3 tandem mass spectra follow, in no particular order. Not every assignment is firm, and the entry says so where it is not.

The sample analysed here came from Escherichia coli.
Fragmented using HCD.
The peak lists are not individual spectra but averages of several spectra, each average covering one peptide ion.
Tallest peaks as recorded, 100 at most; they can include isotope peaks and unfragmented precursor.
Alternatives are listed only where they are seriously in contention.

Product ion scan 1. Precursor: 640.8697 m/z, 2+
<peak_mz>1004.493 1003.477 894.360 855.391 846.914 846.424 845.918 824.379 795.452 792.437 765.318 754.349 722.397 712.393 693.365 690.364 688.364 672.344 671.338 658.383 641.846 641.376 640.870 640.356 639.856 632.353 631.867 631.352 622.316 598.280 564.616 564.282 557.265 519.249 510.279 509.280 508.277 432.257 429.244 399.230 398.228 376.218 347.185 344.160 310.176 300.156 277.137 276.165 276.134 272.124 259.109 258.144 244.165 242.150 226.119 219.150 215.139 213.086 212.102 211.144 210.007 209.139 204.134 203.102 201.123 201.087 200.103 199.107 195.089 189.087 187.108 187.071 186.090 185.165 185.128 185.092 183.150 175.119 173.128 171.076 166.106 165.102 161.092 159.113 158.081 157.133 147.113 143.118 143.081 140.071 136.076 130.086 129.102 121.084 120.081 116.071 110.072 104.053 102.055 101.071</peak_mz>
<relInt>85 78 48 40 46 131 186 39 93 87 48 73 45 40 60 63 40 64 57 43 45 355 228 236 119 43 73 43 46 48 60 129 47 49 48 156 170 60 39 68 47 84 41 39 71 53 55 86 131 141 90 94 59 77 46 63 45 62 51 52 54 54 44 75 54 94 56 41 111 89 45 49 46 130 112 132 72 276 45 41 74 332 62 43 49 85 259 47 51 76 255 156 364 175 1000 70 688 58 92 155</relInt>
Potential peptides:
  HGGTGLGLVITQK (highly likely, 90%)
Source protein: Signal transduction histidine-protein kinase BarA (barA, P0AEC5)
Ion assignments: 101.07 is imm. Q, 110.07 is imm. H, 129.10 is y1-H2O, 130.09 is y1-NH3, 147.11 is y1, 195.09 is b2, 258.14 is y2-NH3, 347.19 is b8^2+, 376.22 is y3, 631.87 is precursor-H2O^2+, 632.35 is precursor-NH3^2+, 640.87 is precursor^2+, 641.38 is precursor^2+ 13C, 693.37 is b8, 792.44 is b9

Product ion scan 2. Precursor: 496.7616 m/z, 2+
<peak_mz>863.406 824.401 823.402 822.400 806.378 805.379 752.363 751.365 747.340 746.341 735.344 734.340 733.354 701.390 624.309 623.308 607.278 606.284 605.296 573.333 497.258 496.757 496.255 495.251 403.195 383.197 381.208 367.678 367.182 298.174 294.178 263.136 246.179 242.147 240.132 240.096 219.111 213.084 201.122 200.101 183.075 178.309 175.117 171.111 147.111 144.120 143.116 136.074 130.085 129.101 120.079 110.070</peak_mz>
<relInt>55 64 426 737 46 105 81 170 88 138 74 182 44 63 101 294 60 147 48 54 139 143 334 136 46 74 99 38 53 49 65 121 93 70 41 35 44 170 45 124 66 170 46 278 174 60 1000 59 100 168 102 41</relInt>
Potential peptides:
  GIAQQNSFK (almost certain, 99%)
Ion assignments: 120.08 is imm. F, 129.10 is y1-H2O, 130.09 is y1-NH3, 143.12 is a2, 144.12 is a2 13C, 147.11 is y1, 171.11 is b2, 200.10 is int. AQ, 242.15 is b3, 294.18 is y2, 367.18 is y6-H2O^2+, 367.68 is y6-H2O^2+ 13C, 381.21 is y3, 403.20 is y7-NH3^2+, 496.76 is precursor^2+, 497.26 is precursor^2+ 13C, 605.30 is y5-H2O, 606.28 is y5-NH3, 607.28 is y5-NH3 13C, 623.31 is y5, 624.31 is y5 13C, 733.35 is y6-H2O, 734.34 is y6-NH3, 735.34 is y6-NH3 13C, 751.37 is y6, 752.36 is y6 13C, 805.38 is y7-NH3, 806.38 is y7-NH3 13C, 822.40 is y7, 823.40 is y7 13C, 824.40 is y7 13C2

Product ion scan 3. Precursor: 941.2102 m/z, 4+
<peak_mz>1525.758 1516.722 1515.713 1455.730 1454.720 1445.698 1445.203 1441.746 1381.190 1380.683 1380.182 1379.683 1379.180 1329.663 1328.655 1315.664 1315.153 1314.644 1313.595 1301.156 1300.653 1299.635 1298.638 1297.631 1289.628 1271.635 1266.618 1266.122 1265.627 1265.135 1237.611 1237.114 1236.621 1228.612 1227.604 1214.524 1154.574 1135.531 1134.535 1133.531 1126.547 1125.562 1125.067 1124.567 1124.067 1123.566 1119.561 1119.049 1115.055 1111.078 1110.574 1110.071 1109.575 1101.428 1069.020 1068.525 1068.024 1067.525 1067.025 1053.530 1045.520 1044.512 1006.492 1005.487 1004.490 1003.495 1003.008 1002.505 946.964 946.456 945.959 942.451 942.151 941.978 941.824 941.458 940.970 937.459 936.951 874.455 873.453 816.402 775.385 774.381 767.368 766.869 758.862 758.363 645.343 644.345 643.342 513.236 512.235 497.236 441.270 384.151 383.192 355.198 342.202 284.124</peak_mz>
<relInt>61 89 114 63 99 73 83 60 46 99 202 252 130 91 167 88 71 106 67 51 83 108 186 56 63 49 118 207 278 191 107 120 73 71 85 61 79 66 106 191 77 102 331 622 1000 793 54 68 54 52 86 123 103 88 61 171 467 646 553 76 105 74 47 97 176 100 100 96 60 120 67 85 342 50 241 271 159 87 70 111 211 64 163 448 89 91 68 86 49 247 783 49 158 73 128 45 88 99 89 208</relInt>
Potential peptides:
  GYRPQFYFR[Deamidated]TTDVTGTIELPEGVEMVMPGDNIK (less likely, 35%)
  GYR[Deamidated]PQFYFRTTDVTGTIELPEGVEMVMPGDNIK (less likely, 30%)
  GYRPQ[Deamidated]FYFRTTDVTGTIELPEGVEMVMPGDNIK (less likely, 20%)
The doubt is over which residue is modified.
Ion assignments for the first candidate: 284.12 is int. PEG, 383.19 is int. PEGV, 384.15 is int. PGDN, 497.24 is int. PGDNI, 512.24 is int. PEGVE, 513.24 is int. PEGVE 13C, 643.34 is y6, 644.35 is y6 13C, 645.34 is y6 13C2, 758.36 is y14^2+, 758.86 is y14^2+ 13C, 774.38 is y7, 775.39 is y7 13C, 873.45 is y8, 874.46 is y8 13C, 936.95 is precursor-NH3^4+, 946.46 is b16^2+, 946.96 is b16^2+ 13C, 1004.49 is y9, 1005.49 is y9 13C, 1006.49 is y9 13C2, 1115.06 is y21^2+, 1133.53 is y10, 1134.54 is y10 13C, 1135.53 is y10 13C2, 1265.14 is y24-NH3^2+, 1265.63 is y24-NH3^2+ 13C, 1266.12 is y24-NH3^2+ 13C2, 1266.62 is y24-NH3^2+ 13C3, 1271.64 is y12-H2O, 1289.63 is y12, 1379.68 is b24^2+, 1380.18 is b24^2+ 13C, 1380.68 is b24^2+ 13C2, 1381.19 is b24^2+ 13C3, 1445.20 is b25^2+, 1445.70 is b25^2+ 13C, 1515.71 is y14, 1516.72 is y14 13C